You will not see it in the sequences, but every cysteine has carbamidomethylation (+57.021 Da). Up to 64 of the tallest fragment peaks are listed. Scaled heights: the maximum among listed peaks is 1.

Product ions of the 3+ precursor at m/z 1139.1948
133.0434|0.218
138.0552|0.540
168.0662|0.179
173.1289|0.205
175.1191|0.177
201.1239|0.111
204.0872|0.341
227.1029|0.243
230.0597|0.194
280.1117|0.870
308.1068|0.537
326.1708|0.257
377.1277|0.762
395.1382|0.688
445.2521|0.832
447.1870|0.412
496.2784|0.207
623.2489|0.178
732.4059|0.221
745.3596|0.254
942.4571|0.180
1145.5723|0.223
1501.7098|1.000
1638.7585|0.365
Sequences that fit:
  CFSIDNPGYEPEVVAVHPSGDMVAVGGADGNVR | 0.90
Modified residues: only the fixed ones | Bonds covered: 9 of 32 | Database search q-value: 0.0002 | Protein match: WD repeat-containing protein 1 (WDR1, F6Z8W0) | Residues: 438-470 | Residues the ladder does not order: C1-F2, I4-D5, N6-V16, P18-D21, M22-V25, G26-D29, G30-V32
Annotated peaks:
a1 133.0434
int(SI-CO) 173.1289
y1 175.1191
int(SI) 201.1239
int(EP) 227.1029
a2 280.1117
b2 308.1068
int(PEV) 326.1708
b3-H2O 377.1277
b3 395.1382
y4 445.2521
int(PGYE) 447.1870
int(PEVVA) 496.2784
b5 623.2489
y8 745.3596
y12 1145.5723
y16 1501.7098
y17 1638.7585

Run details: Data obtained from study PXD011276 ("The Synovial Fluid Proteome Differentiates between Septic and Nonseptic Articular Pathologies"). organism=Equus caballus. Recorded for this sample: material: synovial fluid; health: healthy; collection: post mortem, abattoir; extract: ProteoMiner low-abundance protein enrichment, on-bead tryptic digest. Proteins were subjected to digestion with trypsin. Mass spectrometer: Q Exactive.